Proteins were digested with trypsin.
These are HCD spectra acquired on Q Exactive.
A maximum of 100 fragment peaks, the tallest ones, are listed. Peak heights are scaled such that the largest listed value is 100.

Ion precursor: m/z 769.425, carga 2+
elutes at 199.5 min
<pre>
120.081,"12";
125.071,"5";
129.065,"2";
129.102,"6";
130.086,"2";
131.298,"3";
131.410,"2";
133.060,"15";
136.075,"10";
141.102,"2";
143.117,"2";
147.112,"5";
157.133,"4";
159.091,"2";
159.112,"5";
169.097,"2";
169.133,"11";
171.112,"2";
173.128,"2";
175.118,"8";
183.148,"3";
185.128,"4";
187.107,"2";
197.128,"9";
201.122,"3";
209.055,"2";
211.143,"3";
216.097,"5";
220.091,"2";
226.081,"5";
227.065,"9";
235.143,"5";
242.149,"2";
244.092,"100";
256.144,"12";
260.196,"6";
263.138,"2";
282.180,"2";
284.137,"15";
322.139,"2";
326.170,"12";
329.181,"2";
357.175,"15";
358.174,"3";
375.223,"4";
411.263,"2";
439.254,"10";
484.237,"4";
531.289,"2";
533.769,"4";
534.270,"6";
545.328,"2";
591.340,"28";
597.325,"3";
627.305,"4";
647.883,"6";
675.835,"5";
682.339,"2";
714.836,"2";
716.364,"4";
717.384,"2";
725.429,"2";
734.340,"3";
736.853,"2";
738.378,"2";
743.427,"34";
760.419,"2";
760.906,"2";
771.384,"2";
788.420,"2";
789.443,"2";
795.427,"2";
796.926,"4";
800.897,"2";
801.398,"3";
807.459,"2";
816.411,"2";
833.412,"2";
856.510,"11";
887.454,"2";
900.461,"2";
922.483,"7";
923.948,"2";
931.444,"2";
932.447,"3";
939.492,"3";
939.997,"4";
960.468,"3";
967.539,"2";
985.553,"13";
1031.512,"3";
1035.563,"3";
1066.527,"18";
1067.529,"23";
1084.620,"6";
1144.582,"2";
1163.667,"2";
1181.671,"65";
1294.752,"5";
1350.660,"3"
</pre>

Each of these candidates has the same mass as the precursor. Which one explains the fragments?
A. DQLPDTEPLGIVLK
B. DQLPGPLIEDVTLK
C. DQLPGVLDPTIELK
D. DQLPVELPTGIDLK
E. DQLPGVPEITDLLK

Candidate D. b and y ion matches: 9 for A, 9 for B, 9 for C, 16 for D and 9 for E.

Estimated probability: 99%
Peak labels: y1 (147.11), y2 (260.20), y3 (375.22), y5 (545.33), y7 (743.43), y8 (856.51), y9 (985.55), y10 (1084.62), y11 (1181.67), y11 2+ (591.34), y12 (1294.75), y12 2+ (647.88), b2 (244.09), b3 (357.18), b6 (682.34), b7 (795.43), y1-H2O (129.10), y1-NH3 (130.09), y9-H2O (967.54), y11-H2O (1163.67), b2-H2O (226.08), b2-NH3 (227.07), a2 (216.10), a3 (329.18), precursor-H2O 2+ (760.42), precursor-NH3 2+ (760.91), int. GI-CO (143.12), int. PV-CO (169.13), int. GI (171.11), int. LP-CO (183.15), int. PV (197.13), int. LP (211.14), int. QL (242.15), int. PVE (326.17), int. LPVE (439.25), int. PTGID (484.24), int. PTGIDL (597.33)